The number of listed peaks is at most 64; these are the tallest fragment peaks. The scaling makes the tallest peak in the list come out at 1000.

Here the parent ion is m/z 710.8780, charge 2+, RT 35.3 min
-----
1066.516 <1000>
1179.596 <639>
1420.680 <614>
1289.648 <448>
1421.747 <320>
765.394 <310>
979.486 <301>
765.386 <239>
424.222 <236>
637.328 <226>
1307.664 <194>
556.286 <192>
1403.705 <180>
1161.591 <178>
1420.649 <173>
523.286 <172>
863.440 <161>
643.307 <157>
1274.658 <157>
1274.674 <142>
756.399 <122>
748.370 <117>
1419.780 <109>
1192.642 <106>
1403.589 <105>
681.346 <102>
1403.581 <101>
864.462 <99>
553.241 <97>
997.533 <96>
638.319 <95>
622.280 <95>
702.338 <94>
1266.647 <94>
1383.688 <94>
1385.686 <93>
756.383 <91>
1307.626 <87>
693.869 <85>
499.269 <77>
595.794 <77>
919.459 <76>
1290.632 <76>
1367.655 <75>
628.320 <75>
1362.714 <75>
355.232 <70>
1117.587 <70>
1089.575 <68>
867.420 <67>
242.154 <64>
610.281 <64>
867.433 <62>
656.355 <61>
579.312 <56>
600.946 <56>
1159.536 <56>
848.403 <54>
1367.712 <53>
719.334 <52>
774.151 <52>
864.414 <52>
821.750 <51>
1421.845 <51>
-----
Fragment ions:
* 424.22 = y3 +YNK
* 523.29 = y4 +V
* 637.33 = y5 +N
* 765.39 = y6 +Q
* 864.46 = y7 +V
* 979.49 = y8 +D
* 1066.52 = y9 +S
* 1179.60 = y10 +L
* 1307.66 = y11 +Q
* 242.15 = b2 +IQ
* 355.23 = b3 +L
* 656.36 = b6 +SDV
* 997.53 = b9 +QNV
* 1274.66 = b11 +YN
* 748.37 = y6-17
* 1161.59 = y10-18
* 1289.65 = y11-18
* 1290.63 = y11-17
Top candidate: IQLSDVQNVYNK
Match confidence: very strong
PTMs: none
Chemical formula: C62H101N17O21
Calculated monoisotopic mass: 1419.7358 Da
Cleavages seen: 10 of 11

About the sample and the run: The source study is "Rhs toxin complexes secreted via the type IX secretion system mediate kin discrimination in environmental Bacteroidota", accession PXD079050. This sample is of Chryseobacterium nematophagum origin. Conditions of this sample: material: culture supernatant (secreted proteins); time: overnight culture; extract: TCA precipitation. Protein cleavage by trypsin. Instrument used: timsTOF HT.